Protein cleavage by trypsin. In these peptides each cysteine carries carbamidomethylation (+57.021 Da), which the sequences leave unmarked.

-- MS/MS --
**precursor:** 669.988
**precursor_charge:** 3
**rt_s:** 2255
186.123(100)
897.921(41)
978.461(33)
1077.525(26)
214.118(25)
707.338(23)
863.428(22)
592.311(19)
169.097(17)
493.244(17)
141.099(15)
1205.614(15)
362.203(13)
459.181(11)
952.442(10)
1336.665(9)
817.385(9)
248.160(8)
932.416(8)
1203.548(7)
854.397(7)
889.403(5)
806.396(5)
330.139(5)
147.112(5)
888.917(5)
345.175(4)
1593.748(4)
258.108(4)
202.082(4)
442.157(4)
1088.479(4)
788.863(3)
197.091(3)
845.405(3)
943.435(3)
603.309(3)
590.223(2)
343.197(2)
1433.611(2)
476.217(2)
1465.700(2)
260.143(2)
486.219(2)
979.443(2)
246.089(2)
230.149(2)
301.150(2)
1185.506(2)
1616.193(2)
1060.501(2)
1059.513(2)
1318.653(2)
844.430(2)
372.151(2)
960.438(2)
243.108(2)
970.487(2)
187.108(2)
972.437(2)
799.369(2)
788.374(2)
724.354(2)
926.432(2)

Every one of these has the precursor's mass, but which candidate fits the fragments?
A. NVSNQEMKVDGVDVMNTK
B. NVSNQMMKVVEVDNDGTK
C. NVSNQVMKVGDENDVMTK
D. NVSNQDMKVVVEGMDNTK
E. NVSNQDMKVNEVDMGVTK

Option A, NVSNQEMKVDGVDVMNTK.

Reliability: 99%
Assignments: y1 at 147.112; VS-H2O internal at 169.097; a2 at 186.123; VS internal at 187.108; b2-NH3 at 197.091; SN internal at 202.082; b2 at 214.118; y2-H2O at 230.149; NQ internal at 243.108; MN internal at 246.089; y2 at 248.160; QE internal at 258.108; MK internal at 260.143; b3 at 301.150; SNQ internal at 330.139; KVD internal at 343.197; y3-NH3 at 345.175; y3 at 362.203; NQE internal at 372.151; SNQE internal at 459.181; y4-NH3 at 476.217; y4 at 493.244; y5 at 592.311; y11²⁺ at 603.309; y6 at 707.338; y13-H2O²⁺ at 724.354; y14-H2O²⁺ at 788.374; y14-NH3²⁺ at 788.863; y15²⁺ at 854.397; y8 at 863.428; y16-H2O²⁺ at 888.917; y16-NH3²⁺ at 889.403; y16²⁺ at 897.921; y9-H2O at 960.438; y9 at 978.461; y10-H2O at 1059.513; y10-NH3 at 1060.501; y10 at 1077.525; y11 at 1205.614; y12-H2O at 1318.653; y12 at 1336.665; y13 at 1465.700; y14 at 1593.748